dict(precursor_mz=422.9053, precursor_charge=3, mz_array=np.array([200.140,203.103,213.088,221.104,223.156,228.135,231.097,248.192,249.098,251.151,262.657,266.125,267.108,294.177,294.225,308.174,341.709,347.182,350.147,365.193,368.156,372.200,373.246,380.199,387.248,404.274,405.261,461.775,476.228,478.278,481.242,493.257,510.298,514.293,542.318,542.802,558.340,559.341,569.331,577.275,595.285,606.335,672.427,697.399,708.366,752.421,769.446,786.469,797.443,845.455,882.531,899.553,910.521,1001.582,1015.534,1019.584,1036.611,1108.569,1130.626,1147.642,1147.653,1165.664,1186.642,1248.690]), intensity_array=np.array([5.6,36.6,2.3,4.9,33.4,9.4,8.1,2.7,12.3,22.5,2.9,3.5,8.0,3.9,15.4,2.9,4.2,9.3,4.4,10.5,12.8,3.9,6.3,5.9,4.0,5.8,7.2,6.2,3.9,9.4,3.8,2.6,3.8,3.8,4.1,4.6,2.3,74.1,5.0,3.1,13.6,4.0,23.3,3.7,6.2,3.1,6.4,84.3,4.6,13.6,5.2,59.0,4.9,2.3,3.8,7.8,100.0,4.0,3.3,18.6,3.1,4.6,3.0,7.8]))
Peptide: TEHINIHQLR[Label:13C(6)]
Match confidence: 99%
PTMs: a heavy SILAC label on R10 | Molecular formula: C48[13C]6H89N19O16 | Calculated mass: 1265.6936 Da | Explained intensity: 81% | Bond coverage: 7 of 9 | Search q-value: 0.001 | Protein match: Hematopoietic lineage cell-specific protein (HCLS1, P14317) | Protein positions: 49-58 | Taxon: Homo sapiens | Observed mass: 1265.694 Da | Order not fixed by the main ion series: H7-Q8, L9-R10
Marked peaks:
int(IN-CO)	200.140
a_2	203.103
b_2-H2O	213.088
int(HI-CO)	223.156
int(IN)	228.135
b_2	231.097
int(EH-H2O)	249.098
int(HI)	251.151
int(HQ)	266.125
int(EH)	267.108
y_2	294.225
b_3-H2O	350.147
int(HIN)	365.193
b_3	368.156
y_3-H2O	404.274
int(HINI)	478.278
b_4	481.242
y_8-NH3++	510.298
y_4-NH3	542.318
y_4	559.341
b_5-H2O	577.275
b_5	595.285
y_5	672.427
b_6	708.366
y_6-NH3	769.446
y_6	786.469
y_7-NH3	882.531
y_7	899.553
y_8-NH3	1019.584
y_8	1036.611
y_9-H2O	1147.642
y_9	1165.664

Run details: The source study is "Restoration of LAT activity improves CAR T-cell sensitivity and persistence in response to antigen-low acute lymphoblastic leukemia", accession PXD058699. In terms of species, the sample is from Homo sapiens. The protease used was trypsin. The instrument in this experiment was Q Exactive HF-X. These are deconvoluted peaks, so an ion of higher charge, the precursor included, can appear at its 1+ m/z.